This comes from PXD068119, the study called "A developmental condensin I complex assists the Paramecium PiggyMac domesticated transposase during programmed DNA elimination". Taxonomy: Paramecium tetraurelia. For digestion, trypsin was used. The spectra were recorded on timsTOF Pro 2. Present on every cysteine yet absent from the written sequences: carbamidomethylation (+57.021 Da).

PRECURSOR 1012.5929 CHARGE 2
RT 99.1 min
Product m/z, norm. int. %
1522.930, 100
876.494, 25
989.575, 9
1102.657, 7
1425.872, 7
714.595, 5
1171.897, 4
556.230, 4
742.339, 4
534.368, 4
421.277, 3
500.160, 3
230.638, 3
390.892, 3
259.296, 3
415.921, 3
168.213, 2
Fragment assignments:
y7 876.494
y8 +L 989.575
y9 +I 1102.657
y12 +PLL 1425.872
y13 +P 1522.930
internal PPLL 421.277
Likeliest peptide: LSEATPPLLILPIYSQLR
ID confidence: 90%
Lower-ranked matches: -
PTMs: none | Monoisotopic mass: 2023.1718 Da | Share of listed intensity explained: 79% | Bonds covered: 5 of 17 | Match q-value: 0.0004